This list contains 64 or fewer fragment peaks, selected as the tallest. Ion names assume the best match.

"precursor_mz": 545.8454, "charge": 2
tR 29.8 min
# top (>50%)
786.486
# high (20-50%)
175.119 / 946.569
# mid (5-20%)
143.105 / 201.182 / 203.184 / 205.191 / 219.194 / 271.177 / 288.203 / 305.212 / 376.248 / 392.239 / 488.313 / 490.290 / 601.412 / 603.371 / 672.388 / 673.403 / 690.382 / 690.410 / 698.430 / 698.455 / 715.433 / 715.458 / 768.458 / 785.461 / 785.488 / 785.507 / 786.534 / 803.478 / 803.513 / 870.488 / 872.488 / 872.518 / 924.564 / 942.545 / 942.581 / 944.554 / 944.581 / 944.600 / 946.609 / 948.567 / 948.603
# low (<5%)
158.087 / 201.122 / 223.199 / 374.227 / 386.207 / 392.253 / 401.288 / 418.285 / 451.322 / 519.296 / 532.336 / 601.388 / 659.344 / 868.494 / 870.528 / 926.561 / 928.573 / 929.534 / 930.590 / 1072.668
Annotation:
- 175.119: y1 +R
- 288.203: y2 +L
- 401.288: y3 +L
- 488.313: y4 +S
- 601.412: y5 +L
- 715.458: y6 +N
- 376.248: b1 +[+304.2054]-A
- 490.290: b2 +N
- 603.371: b3 +L
- 690.410: b4 +S
- 803.478: b5 +L
- 271.177: y2-NH3
- 698.430: y6-NH3
- 672.388: b4-H2O
- 785.488: b5-H2O
- 305.212: cleaved tag
Match: [+304.2054]-ANLSLLR (very strong, 99%)
Error: -4.6 ppm | Share of listed intensity explained: 27% | Bonds covered: 6 of 6 | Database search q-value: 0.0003 | Protein's organism: Felis catus | Stretches of unproven order: none

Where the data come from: The sample material stems from Felis catus. Experimental condition: time: 7 days post-infection. For digestion, trypsin was used. MS/MS acquired on TripleTOF 5600.